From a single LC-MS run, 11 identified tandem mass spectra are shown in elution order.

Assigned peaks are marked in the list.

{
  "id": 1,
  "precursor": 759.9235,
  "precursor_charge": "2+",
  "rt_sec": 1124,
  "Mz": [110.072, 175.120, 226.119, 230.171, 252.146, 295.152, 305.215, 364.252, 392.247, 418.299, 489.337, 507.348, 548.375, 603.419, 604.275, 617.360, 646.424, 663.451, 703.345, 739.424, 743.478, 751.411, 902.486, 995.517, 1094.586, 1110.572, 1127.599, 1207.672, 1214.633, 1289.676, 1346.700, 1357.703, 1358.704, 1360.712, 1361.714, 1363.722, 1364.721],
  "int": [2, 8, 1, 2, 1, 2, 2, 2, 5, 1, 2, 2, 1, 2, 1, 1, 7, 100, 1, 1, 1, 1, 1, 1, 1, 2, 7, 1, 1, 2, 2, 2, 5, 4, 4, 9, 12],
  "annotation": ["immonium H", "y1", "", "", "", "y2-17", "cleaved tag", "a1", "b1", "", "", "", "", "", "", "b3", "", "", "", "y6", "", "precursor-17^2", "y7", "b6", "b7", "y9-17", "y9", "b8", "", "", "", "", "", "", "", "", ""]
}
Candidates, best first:
- [+304.2071]-SPQYSQVIHR (prob. 99%)

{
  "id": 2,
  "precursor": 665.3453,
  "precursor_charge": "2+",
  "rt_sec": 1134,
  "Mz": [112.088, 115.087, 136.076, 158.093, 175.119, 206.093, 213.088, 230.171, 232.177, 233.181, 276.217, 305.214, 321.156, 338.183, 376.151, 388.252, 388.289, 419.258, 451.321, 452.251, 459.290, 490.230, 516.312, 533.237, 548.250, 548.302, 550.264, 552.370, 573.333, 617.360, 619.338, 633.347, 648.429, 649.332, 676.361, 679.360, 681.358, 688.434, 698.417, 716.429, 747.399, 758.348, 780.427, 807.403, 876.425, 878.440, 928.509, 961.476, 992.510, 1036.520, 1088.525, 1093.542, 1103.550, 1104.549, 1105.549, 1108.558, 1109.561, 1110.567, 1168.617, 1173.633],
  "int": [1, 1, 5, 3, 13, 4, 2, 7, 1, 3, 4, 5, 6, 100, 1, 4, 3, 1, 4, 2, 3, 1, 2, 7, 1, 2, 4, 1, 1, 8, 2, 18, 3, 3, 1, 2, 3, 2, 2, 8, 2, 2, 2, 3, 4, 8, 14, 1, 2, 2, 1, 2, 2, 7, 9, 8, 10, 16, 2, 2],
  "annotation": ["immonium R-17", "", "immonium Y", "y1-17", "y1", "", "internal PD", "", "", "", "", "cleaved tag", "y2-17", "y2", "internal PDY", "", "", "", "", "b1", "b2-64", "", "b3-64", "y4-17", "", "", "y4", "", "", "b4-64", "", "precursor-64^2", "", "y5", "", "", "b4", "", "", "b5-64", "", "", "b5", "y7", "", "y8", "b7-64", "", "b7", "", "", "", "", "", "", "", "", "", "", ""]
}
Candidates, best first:
- [+304.2071]-M[+15.9949]AGTVPDYR (prob. 99%)

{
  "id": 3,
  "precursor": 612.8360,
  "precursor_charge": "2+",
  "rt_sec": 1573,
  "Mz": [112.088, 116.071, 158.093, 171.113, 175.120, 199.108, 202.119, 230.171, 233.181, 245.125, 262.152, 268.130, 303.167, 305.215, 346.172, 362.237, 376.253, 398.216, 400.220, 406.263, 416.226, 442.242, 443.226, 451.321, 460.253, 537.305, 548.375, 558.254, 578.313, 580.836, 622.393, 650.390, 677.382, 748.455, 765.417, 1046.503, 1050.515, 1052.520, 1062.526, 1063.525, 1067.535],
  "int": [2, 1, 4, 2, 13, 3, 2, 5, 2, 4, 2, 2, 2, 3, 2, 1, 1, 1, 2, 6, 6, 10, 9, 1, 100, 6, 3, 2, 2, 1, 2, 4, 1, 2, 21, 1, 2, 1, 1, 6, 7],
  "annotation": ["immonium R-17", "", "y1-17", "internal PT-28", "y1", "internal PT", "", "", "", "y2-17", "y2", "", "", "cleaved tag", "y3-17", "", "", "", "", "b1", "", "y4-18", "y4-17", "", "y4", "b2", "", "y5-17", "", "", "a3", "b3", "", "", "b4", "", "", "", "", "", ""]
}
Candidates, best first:
- [+304.2071]-TMIDPTSR (prob. 99%)

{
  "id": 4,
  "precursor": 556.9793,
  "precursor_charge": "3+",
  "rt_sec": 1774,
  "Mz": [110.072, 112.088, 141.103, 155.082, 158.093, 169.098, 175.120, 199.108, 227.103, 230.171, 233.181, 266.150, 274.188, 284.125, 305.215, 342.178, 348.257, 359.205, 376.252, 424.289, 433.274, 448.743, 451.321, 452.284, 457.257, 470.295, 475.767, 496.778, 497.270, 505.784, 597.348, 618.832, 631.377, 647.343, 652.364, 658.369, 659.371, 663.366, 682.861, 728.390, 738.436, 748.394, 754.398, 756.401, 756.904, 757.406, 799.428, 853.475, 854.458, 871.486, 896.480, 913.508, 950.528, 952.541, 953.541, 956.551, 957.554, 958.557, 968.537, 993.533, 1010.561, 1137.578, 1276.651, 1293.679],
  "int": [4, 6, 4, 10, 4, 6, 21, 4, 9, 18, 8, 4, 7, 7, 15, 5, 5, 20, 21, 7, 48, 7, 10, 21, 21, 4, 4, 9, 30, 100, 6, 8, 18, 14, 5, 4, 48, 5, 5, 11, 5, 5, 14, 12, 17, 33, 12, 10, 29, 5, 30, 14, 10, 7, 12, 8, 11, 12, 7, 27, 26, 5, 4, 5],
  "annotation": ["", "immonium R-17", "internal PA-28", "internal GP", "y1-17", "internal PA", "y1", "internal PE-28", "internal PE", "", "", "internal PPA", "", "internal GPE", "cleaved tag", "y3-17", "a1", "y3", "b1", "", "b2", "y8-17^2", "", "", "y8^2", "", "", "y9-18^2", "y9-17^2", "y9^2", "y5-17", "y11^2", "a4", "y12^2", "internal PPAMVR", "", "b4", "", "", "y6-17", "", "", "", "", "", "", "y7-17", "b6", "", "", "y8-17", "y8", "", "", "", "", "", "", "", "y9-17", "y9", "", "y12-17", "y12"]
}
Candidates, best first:
- [+304.2071]-AGPEPPAMVRPSR (prob. 99%)

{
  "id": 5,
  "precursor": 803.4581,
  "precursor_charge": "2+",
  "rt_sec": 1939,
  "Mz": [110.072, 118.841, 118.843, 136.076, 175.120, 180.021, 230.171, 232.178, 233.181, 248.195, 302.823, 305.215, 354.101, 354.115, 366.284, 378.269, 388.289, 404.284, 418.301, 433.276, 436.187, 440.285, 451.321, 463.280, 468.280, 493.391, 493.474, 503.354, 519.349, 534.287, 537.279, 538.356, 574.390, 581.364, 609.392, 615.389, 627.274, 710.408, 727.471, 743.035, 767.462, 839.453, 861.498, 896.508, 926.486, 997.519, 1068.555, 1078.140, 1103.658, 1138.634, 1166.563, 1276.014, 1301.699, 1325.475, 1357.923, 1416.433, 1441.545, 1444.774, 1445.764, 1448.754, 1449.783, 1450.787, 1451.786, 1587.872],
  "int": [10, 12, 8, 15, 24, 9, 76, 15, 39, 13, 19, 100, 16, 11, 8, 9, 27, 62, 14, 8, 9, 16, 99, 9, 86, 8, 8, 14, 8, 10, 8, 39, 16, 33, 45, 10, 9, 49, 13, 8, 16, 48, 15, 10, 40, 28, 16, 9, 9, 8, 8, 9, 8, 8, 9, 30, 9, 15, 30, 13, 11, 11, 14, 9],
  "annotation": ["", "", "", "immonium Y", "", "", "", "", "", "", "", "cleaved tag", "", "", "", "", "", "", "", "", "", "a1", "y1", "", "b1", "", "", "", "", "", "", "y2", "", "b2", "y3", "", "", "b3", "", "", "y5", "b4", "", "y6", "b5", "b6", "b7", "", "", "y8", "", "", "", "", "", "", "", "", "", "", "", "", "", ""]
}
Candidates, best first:
- [+304.2071]-YIEESAASK[+304.2071] (prob. 99%)

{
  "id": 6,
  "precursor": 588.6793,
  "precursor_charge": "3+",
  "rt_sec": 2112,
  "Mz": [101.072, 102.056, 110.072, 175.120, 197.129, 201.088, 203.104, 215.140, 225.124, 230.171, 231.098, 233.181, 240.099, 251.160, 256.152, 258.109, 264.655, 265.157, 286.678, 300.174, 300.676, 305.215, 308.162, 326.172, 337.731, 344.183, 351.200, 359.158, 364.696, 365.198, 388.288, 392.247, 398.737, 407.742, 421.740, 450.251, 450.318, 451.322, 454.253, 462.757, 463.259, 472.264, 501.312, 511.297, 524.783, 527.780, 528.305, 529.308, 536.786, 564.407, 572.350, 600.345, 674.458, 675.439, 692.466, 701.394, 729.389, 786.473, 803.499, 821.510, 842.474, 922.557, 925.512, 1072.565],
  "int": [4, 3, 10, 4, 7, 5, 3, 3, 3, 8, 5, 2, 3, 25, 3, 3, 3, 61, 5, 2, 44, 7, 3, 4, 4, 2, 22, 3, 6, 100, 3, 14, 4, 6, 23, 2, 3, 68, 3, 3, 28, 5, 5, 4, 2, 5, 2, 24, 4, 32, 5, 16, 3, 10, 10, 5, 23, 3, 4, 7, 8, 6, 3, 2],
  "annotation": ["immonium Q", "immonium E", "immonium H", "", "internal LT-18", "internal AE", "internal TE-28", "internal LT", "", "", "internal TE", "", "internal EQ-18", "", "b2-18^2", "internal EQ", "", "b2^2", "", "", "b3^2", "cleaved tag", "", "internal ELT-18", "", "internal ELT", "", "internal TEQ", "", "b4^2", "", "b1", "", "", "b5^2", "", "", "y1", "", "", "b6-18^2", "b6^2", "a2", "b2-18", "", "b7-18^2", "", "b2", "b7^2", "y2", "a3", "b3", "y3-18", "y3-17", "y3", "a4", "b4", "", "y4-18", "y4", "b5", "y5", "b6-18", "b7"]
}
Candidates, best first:
- [+304.2071]-SHAELTEQIK[+304.2071] (prob. 99%)

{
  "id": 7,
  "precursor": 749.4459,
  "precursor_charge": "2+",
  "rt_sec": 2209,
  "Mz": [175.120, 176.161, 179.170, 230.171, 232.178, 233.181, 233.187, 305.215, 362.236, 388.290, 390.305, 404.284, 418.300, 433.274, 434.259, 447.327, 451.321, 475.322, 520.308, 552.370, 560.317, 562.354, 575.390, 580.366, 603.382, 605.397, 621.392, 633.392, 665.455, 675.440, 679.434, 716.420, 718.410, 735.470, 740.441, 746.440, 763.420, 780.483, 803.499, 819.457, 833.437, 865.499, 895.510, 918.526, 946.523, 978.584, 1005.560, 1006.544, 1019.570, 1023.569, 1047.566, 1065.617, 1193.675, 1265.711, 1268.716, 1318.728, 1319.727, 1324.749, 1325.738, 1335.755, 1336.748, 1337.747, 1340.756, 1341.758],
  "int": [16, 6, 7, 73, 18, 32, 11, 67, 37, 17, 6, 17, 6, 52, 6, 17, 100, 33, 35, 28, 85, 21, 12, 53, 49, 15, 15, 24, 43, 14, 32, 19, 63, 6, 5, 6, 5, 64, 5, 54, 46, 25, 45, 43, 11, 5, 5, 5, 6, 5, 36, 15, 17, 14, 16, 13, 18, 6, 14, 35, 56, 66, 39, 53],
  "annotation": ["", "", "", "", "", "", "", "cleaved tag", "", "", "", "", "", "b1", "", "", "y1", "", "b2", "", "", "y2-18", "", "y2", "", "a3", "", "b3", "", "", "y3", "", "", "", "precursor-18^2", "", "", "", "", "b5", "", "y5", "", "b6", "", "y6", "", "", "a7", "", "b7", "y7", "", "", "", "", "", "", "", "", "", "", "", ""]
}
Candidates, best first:
- [+304.2071]-QSLDAVEK[+304.2071] (prob. 99%)

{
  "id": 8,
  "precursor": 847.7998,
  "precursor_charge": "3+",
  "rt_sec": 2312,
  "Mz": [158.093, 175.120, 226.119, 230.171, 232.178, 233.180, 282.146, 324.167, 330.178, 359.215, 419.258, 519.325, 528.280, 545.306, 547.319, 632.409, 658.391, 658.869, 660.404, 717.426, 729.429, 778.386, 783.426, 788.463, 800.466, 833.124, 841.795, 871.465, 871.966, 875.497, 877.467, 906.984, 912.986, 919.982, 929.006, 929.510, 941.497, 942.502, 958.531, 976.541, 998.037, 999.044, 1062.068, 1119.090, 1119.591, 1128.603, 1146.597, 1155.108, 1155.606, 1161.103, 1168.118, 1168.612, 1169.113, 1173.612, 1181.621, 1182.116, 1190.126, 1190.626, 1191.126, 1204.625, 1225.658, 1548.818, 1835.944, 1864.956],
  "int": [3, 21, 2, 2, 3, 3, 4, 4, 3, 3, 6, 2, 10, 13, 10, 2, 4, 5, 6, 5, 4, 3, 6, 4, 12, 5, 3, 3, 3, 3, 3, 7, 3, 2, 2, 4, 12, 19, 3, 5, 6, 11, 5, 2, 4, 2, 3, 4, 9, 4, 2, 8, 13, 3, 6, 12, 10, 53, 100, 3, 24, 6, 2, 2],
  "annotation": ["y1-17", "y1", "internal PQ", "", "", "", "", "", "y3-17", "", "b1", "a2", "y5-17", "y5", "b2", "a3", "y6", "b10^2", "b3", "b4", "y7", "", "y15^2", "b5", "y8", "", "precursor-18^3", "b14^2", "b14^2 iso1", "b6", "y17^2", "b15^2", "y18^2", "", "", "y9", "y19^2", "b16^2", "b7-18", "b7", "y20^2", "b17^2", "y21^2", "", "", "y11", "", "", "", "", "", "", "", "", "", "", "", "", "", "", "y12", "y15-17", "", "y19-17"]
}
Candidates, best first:
- [+304.2071]-NQLGASTPSRPQAEAALPTTAR (prob. 99%)

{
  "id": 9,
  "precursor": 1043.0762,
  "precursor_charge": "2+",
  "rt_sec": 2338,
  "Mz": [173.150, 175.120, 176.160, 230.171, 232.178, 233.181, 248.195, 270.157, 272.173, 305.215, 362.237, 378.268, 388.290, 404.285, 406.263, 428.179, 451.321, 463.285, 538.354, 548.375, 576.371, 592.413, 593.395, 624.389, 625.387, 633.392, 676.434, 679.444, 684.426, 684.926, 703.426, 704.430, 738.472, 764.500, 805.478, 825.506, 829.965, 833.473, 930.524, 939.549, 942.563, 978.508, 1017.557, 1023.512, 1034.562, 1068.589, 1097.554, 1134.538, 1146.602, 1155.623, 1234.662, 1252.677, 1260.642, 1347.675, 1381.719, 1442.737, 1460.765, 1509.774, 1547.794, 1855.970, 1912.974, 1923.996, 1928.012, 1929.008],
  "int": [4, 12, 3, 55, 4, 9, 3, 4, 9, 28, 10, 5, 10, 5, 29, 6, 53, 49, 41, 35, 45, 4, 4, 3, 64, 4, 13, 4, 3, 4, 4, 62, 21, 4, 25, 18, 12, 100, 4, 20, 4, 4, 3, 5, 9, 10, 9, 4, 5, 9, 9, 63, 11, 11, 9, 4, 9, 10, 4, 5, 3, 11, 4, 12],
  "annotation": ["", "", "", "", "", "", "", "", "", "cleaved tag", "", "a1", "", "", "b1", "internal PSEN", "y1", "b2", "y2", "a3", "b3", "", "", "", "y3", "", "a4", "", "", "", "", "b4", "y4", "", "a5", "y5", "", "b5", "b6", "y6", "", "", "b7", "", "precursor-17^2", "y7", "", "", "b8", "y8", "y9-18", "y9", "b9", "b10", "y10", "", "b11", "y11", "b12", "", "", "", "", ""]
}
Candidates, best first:
- [+304.2071]-TGIQEPSENSLSSK[+304.2071] (prob. 99%)

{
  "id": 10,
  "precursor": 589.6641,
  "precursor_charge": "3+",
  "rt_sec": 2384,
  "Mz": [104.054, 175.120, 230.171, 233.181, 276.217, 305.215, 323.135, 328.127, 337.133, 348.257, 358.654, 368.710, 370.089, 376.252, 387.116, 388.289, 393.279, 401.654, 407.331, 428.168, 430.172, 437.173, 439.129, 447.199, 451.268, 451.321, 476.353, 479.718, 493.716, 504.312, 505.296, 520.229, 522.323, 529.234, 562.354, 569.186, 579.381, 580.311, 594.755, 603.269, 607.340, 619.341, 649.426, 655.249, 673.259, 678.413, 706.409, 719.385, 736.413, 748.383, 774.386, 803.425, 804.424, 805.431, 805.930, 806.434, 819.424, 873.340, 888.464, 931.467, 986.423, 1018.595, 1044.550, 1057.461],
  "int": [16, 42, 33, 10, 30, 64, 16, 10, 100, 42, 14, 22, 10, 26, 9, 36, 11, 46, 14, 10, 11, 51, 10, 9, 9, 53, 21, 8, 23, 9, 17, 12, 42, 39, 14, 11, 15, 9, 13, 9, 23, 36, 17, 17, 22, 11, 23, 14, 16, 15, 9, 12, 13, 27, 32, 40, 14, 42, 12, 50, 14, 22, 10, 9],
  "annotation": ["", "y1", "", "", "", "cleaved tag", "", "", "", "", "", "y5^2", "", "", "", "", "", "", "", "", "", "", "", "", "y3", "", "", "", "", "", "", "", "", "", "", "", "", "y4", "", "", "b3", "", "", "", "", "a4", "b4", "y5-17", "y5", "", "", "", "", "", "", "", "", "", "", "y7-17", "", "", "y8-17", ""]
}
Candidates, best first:
- [+304.2071]-QSSVIPDREYLR (prob. 90%)

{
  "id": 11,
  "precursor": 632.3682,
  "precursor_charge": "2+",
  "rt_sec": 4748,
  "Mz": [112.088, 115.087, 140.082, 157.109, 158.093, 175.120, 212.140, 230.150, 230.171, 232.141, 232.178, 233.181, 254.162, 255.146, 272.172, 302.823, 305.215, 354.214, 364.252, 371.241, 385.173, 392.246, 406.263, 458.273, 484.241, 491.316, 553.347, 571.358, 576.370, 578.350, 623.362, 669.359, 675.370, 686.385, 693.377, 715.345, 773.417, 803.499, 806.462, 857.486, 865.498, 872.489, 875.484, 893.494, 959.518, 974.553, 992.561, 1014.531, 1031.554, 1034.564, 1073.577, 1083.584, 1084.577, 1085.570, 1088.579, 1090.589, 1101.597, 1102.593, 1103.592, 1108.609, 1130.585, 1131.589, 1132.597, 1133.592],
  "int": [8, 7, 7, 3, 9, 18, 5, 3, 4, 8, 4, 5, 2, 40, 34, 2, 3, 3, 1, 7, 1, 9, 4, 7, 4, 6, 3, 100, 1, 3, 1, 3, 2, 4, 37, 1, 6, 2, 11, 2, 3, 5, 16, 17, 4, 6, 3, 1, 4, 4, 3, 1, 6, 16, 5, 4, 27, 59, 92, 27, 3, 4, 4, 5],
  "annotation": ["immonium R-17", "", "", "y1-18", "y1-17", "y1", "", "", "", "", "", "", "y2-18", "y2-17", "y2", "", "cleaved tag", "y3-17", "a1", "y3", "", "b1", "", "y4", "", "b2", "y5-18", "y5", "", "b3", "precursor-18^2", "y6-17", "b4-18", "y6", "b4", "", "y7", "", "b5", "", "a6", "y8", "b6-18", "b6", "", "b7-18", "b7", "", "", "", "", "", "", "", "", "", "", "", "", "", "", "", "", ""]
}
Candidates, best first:
- [+304.2071]-SVSDLSVPR (prob. 99%)

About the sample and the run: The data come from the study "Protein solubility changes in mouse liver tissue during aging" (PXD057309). The biological source of the sample is Mus musculus. Sample details: run type: fraction series; material: liver; fraction: 31. The proteins underwent trypsin digestion. MS2 spectra: HCD, acquired on Orbitrap Exploris 480.